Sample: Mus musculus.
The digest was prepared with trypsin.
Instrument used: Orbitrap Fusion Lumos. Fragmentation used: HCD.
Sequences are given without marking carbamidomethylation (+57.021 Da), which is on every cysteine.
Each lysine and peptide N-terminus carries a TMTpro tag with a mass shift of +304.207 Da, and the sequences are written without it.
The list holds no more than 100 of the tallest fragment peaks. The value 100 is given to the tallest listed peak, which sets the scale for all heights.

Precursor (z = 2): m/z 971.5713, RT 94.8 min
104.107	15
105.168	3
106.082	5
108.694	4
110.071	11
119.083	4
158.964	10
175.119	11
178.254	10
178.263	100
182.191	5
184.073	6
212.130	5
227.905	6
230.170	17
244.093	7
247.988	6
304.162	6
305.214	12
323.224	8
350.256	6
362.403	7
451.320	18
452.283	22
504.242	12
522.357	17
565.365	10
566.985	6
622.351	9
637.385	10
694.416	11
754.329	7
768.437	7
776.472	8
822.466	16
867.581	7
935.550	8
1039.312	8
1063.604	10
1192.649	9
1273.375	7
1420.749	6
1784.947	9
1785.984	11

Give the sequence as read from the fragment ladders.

The precursor, m/z 971.5713 with charge state 2+, has neutral mass 1941.128 Da.

y ions in order from the C-terminus, measured from water plus a proton (19.018):
y1 451.320: +432.302 = K(+304.21)
y2 522.357: +71.037 = A
y3 637.385: +115.028 = D
Last y -> MH+ (whole peptide): 1304.75 = a stretch that the mass alone does not identify

b ions: N-terminus first, starting mass one proton (1.007):
b1 452.283: +451.276 = F with the terminal +304.21
b2 565.365: +113.082 = L/I
b3 694.416: +129.051 = E
b4 822.466: +128.050 = Q
b5 935.550: +113.084 = L/I
b6 1063.604: +128.054 = Q
b7 1192.649: +129.045 = E
b9 1420.749: +228.100 = a gap consistent with D + L/I, or E + V, or M + P, or N + N
Going from the last b ion to the whole peptide (MH+ minus water): 503.38 = a stretch that the mass alone does not identify

Given the precursor mass, the b ion at 1192.649 and the y ion at 637.385 break bonds that are 113.11 apart: L/I

Result: FLEQLQELDAK, 1941.107 Da (calculated). The ladders do not distinguish L from I.

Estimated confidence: fairly high, 90%
Matched peaks:
305.214  cleaved tag
451.320  y1
452.283  b1
522.357  y2
565.365  b2
637.385  y3
694.416  b3
822.466  b4
935.550  b5
1063.604  b6
1192.649  b7
1420.749  b9